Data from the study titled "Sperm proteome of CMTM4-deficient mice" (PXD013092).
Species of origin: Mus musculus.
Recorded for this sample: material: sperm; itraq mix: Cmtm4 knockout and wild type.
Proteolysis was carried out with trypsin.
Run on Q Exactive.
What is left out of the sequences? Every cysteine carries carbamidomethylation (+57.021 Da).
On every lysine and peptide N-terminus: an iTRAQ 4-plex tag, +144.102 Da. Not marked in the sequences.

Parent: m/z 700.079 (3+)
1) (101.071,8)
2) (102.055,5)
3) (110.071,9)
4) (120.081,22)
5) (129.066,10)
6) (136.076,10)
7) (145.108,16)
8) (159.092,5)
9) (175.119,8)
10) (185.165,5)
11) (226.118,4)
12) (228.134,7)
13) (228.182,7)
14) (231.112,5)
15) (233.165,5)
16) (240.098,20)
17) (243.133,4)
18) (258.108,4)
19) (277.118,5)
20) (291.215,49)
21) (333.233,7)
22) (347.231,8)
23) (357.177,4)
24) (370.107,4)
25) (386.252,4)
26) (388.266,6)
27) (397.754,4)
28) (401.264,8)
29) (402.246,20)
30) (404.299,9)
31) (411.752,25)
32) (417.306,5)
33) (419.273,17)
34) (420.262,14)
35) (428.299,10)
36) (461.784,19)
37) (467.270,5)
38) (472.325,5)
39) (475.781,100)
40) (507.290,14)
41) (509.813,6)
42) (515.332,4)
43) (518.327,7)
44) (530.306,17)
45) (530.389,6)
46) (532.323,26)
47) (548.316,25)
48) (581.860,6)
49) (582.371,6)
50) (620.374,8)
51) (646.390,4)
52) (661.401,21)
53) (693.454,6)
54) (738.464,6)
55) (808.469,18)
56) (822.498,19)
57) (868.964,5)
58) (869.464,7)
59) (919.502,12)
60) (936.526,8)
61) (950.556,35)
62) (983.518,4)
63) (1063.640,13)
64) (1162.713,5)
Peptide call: KLYEQLVQFIEQK
Estimated confidence: high
Modifications: only the fixed ones; Chemical formula: C90[13C]9H160N21[15N]3O25; Calculated monoisotopic mass: 2097.2199 Da; Intensity explained: 71%; Precursor neutral mass: 2097.215 Da; Residues whose order the peaks leave open: none
Ions assigned: 101.071: Q immonium | 102.055: E immonium | 120.081: F immonium | 136.076: Y immonium | 145.108: cleaved tag | 228.134: internal VQ | 240.098: internal EQ-18 | 243.133: internal IE | 258.108: internal EQ | 291.215: y1 | 347.231: b3^2 | 401.264: y2-18 | 402.246: y2-17 | 411.752: b4^2 | 417.306: b1 | 419.273: y2 | 467.270: b5-17^2 | 475.781: b5^2 | 530.306: y3-18 | 530.389: b2 | 532.323: b6^2 | 548.316: y3 | 581.860: b7^2 | 661.401: y4 | 693.454: b3 | 808.469: y5 | 822.498: b4 | 919.502: y6-17 | 936.526: y6 | 950.556: b5 | 1063.640: b6 | 1162.713: b7